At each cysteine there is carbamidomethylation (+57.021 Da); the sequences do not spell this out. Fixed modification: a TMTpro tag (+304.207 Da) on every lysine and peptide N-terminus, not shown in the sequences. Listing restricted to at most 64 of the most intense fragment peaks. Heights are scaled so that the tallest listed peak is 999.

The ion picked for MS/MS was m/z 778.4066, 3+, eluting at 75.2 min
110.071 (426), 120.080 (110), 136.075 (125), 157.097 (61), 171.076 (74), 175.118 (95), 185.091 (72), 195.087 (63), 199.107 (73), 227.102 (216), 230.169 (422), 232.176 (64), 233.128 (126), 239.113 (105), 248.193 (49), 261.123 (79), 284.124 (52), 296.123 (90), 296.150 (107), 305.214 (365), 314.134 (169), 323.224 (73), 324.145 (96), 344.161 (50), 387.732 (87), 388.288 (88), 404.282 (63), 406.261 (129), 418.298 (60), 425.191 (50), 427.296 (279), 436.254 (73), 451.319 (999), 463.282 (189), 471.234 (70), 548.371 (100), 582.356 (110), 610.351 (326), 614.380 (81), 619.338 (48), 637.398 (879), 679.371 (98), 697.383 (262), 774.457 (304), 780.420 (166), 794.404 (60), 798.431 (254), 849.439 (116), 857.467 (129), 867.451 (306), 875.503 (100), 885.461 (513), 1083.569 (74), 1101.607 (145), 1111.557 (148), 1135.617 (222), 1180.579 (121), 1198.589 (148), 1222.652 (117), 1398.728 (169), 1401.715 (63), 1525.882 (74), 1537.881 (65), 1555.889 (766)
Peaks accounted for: 451.319 y1 +K, 637.398 y2 +W, 774.457 y3 +H, 387.732 y3(2+), 875.503 y4 +T, 1135.617 y6 +PY, 1222.652 y7 +S, 406.261 b1 +T, 463.282 b2 +G, 610.351 b3 +F, 697.383 b4 +S, 798.431 b5 +T, 885.461 b6 +S, 1111.557 b8 +PE, 1198.589 b9 +S, 679.371 b4-H2O, 780.420 b5-H2O, 867.451 b6-H2O, 1180.579 b9-H2O, 582.356 a3, 857.467 a6, 1083.569 a8, 157.097 int(SP-CO), 185.091 int(SP), 199.107 int(PE-CO), 227.102 int(PE), 233.128 int(PY-CO), 239.113 int(TH), 261.123 int(PY), 296.123 int(SPE-H2O), 296.150 int(HW-CO), 314.134 int(SPE), 324.145 int(HW), 425.191 int(THW), 110.071 Imm-H, 120.080 Imm-F, 136.075 Imm-Y, 305.214 cleaved tag
First choice: TGFSTSPESPYTHWK - firm, 99%
Molecular formula: C95[13C]14H159N21[15N]4O31
Precursor error: -0.2 ppm
Explained intensity: 71%
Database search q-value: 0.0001
Protein match: Protein arginine N-methyltransferase 1 (Prmt1, Q9JIF0)
Organism: Mus musculus

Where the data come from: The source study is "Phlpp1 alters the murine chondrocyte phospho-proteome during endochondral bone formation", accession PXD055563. Sampled organism(s): Mus musculus. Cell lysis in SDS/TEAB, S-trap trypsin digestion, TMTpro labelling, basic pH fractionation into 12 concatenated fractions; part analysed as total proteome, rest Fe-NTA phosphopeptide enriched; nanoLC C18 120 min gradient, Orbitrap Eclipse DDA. Sample conditions: material: chondrocytes; extract: total protein (unenriched); fraction: 10. Peptides were generated by digestion with trypsin.